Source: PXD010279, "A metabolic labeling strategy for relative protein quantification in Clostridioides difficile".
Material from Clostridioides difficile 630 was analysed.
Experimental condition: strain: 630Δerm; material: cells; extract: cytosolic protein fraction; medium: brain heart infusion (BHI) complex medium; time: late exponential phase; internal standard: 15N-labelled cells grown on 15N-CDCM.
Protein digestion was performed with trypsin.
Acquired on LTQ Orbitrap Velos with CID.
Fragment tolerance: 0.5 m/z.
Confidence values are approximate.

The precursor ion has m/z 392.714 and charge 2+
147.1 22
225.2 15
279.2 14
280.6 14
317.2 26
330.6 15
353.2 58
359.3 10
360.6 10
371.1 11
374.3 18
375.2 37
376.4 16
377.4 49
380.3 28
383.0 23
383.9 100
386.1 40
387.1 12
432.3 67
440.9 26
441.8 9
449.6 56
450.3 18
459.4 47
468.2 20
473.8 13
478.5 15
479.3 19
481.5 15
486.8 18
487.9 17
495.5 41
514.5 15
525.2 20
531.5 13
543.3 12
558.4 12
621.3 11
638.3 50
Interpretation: [-17.0265]-QLQDGLK
How sure: moderate, 70%
Alternative assignments: [-17.0265]-QIQDGIK, very low, 25%
These differ only by I and L, which have the same mass.
Precursor neutral mass: 783.413 Da
Explained peaks, taking the likeliest candidate:
147.1	y1
225.2	b2
280.6	y5^2
317.2	y3
353.2	b3
383.9	p-H2O^2
432.3	y4
468.2	b4
525.2	b5
543.3	y5-NH3
621.3	b6-NH3
638.3	b6